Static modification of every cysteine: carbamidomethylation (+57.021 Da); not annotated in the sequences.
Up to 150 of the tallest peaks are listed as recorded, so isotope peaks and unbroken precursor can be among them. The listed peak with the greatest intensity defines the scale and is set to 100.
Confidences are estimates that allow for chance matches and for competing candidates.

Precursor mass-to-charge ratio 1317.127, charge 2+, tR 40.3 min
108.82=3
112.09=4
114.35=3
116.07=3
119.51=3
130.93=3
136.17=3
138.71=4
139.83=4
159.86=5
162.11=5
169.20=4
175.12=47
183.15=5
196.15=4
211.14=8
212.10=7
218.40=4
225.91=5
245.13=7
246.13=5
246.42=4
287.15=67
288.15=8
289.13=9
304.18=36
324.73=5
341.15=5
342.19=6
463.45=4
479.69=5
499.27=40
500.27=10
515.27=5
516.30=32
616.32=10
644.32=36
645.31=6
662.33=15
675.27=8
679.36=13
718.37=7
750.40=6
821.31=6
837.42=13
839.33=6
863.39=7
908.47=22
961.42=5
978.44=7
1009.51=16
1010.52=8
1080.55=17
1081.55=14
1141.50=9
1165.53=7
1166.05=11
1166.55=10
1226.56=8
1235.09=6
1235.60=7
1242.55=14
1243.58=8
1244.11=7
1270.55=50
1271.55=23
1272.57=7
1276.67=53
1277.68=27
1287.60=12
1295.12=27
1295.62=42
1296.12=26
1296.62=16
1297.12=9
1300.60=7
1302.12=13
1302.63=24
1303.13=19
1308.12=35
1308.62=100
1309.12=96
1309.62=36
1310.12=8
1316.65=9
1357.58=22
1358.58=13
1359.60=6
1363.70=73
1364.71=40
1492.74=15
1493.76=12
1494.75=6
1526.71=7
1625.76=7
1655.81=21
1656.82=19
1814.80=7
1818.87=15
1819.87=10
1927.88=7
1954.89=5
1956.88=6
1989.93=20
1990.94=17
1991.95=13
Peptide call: FRPNEGNYYESPVATASAYPLMR (99%)
Mods: none; Chemical formula: C118H173N31O36S; Calculated monoisotopic mass: 2632.2380 Da; Intensity explained: 76%; Cleavages seen: 17 of 22; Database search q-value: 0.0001; Stretches of unproven order: P3-N4, G6-N7, P12-V13, P20-M22
Peaks accounted for:
- imm(R-NH3), 112.09
- y1, 175.12
- int. PL-CO, 183.15
- int. PL, 211.14
- int. PN, 212.10
- int. LM, 245.13
- b2-NH3, 287.15
- b2-NH3 M+1, 288.15
- y2-NH3, 289.13
- b2, 304.18
- int. PNE, 341.15
- int. PLM, 342.19
- y4-NH3, 499.27
- y4-NH3 M+1, 500.27
- b4, 515.27
- y4, 516.30
- a5, 616.32
- b5, 644.32
- y5-NH3, 662.33
- int. PNEGNY, 675.27
- y5, 679.36
- y6, 750.40
- y7, 837.42
- b15++, 863.39
- y8, 908.47
- b8-NH3, 961.42
- b8, 978.44
- y9, 1009.51
- y10, 1080.55
- y10 M+1, 1081.55
- b9, 1141.50
- y21++, 1165.53
- y22-NH3++, 1235.09
- y22-NH3++ M+1, 1235.60
- a10, 1242.55
- y22++, 1243.58
- b10, 1270.55
- b10 M+1, 1271.55
- y12, 1276.67
- y12 M+1, 1277.68
- parent-H2O++, 1308.12
- parent-NH3++, 1308.62
- parent-NH3++ M+1, 1309.12
- parent-NH3++ M+2, 1309.62
- parent-NH3++ M+3, 1310.12
- b11, 1357.58
- b11 M+1, 1358.58
- b11 M+2, 1359.60
- y13, 1363.70
- y13 M+1, 1364.71
- y14, 1492.74
- y14 M+1, 1493.76
- y15, 1655.81
- y15 M+1, 1656.82
- y16, 1818.87
- y16 M+1, 1819.87
- b18, 1954.89
- y18, 1989.93
- y18 M+1, 1990.94
- y18 M+2, 1991.95

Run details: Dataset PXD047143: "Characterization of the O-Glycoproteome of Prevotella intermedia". Taxonomy: Prevotella intermedia ATCC 25611 = DSM 20706. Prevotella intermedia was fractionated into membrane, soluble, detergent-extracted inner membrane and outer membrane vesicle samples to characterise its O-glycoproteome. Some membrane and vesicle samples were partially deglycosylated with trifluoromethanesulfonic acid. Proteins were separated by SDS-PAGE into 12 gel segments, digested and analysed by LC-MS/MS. Sample details: strain: ATCC 25611. Cleavage enzyme: trypsin. Tandem mass spectra were obtained on Orbitrap Fusion Lumos.